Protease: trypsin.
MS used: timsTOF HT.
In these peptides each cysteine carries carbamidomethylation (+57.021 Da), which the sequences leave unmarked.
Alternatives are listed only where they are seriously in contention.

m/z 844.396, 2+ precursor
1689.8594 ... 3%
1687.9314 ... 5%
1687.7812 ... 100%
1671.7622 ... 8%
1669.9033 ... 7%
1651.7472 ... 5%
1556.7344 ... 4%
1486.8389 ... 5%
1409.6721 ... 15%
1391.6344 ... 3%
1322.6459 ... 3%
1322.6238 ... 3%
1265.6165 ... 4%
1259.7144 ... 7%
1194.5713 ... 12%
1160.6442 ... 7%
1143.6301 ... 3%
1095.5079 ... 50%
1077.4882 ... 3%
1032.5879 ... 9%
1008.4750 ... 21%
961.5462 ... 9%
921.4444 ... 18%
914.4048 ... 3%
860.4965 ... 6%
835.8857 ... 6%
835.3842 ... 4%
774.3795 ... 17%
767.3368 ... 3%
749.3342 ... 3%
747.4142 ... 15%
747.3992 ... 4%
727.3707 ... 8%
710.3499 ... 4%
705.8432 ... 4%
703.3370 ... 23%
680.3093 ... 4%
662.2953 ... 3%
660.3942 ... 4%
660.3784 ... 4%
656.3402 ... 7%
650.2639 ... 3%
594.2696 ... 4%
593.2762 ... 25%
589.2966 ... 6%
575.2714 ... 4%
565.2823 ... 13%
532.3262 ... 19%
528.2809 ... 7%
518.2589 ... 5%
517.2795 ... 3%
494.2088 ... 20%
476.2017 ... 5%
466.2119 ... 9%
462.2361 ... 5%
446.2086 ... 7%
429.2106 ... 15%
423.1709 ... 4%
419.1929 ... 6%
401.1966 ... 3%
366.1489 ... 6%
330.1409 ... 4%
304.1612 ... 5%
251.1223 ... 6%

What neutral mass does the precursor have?
1686.777 Da, calculated as (m/z − 1.00728) × 2.

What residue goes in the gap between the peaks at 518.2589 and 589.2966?
The residue matching the gap of 71.0377 is alanine (A), residue mass 71.0371.

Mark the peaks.
304.1612	y2 +ER
419.1929	y3 +D
518.2589	y4 +V
589.2966	y5 +A
703.3370	y6 +N
774.3795	y7 +A
921.4444	y8 +F
1008.4750	y9 +S
1095.5079	y10 +S
1194.5713	y11 +V
1265.6165	y12 +A
1322.6238	y13 +G
1409.6721	y14 +S
1556.7344	y15 +F
366.1489	b3 +MFS
423.1709	b4 +G
494.2088	b5 +A
593.2762	b6 +V
680.3093	b7 +S
767.3368	b8 +S
914.4048	b9 +F
1077.4882	y10-H2O
476.2017	b5-H2O
575.2714	b6-H2O
662.2953	b7-H2O
749.3342	b8-H2O
251.1223	a2
466.2119	a5
565.2823	a6
835.3842	prec-H2O²⁺
835.8857	prec-NH3²⁺
1687.7812	prec

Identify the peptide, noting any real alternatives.
MFSGAVSSFANAVDER
Reliability: high

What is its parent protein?
Internal (Core) protein (A0A6M4B765, Pseudomonas phage), residues 397 to 412.

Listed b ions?
b3, b4, b5, b6, b7, b8 and b9.